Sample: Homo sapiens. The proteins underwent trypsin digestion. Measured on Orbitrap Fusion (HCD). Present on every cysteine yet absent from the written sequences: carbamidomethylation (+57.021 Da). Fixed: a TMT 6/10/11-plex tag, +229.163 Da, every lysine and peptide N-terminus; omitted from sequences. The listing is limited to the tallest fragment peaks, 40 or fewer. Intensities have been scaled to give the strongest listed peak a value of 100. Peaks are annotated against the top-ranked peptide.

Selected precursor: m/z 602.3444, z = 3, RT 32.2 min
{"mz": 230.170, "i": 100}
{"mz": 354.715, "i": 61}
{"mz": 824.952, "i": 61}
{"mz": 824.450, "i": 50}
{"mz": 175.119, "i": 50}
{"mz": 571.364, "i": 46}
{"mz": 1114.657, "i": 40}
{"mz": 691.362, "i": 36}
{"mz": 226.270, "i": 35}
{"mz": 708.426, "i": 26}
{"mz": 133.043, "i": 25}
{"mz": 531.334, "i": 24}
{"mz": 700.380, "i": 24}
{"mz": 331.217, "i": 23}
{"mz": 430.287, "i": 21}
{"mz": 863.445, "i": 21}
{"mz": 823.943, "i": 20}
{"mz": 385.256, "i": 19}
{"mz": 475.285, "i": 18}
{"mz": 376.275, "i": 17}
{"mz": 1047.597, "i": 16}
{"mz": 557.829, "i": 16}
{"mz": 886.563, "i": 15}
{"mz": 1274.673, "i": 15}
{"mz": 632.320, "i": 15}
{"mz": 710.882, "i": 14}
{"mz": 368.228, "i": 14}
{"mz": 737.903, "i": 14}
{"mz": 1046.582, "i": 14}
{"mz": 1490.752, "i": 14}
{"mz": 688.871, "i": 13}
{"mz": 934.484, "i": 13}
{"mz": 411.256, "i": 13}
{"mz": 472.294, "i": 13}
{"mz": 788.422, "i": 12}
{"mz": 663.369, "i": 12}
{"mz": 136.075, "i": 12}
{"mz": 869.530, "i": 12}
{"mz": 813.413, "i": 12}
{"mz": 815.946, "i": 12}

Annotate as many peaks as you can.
[(175.119, "y1 +R"), (385.256, "y3 +PL"), (886.563, "y6 +SGK"), (1114.657, "y8 +PM"), (557.829, "y8++"), (1274.673, "y9 +C"), (737.903, "y11++ +VT"), (331.217, "b1 +T"), (430.287, "b2 +V"), (531.334, "b3 +T"), (691.362, "b4 +C"), (788.422, "b5 +P"), (710.882, "b9++"), (815.946, "b11++ +PL"), (368.228, "y3-NH3"), (869.530, "y6-NH3"), (663.369, "a4"), (133.043, "Imm-C(cam)"), (230.170, "tag ion")]

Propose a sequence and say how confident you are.
TVTCPMSGKPLR
Confidence: confident

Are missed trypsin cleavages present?
No missed cleavages.

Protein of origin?
Nitric oxide synthase-interacting protein (NOSIP, Q9Y314), residues 182 to 193.

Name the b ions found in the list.
b1, b2, b3, b4, b5, b9 and b11.